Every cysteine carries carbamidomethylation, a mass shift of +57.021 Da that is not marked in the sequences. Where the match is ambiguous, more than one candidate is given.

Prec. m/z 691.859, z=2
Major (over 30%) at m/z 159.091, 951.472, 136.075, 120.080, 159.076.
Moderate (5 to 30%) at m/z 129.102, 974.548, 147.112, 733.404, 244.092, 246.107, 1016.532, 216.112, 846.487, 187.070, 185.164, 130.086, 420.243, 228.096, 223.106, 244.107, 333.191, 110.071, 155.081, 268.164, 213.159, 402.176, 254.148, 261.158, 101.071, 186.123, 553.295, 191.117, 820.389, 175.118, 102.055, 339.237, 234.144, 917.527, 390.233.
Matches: {"TGSYGALAEITATK": 0.99}
Formula: C60H99N15O22
Theoretical neutral mass: 1381.7089 Da
Matched intensity: 36%
Bond coverage: 8 of 13
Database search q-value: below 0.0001
From protein: Protein phosphatase 1 regulatory subunit (PPP1R12A, A0A671XEX0)
Residues: 445-458
Species: Sparus aurata
Neutral mass: 1381.703 Da
Residues the ladder does not order: T1-G2, A8-I10, T11-T13
Matched peaks: y1 (147.112) | y4 (420.243) | y7 (733.404) | y8 (846.487) | y9 (917.527) | y10 (974.548) | b2 (159.076) | b3 (246.107) | y1-H2O (129.102) | y1-NH3 (130.086) | b3-H2O (228.096) | E immonium (102.055) | Y immonium (136.075)
Apparently also in the isolation window: DAGWPETAYGVSK (2+), giving b2 (187.070) | y2 (234.144) | b3 (244.092) | y4 (390.233) | y5 (553.295) | y9 (951.472)

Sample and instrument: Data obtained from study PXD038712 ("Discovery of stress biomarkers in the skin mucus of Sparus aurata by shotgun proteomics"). In terms of species, the sample is from Sparus aurata. Experimental condition: material: skin mucus; treatment: repeated net-handling. Proteins were subjected to digestion with trypsin. The data come from Q Exactive.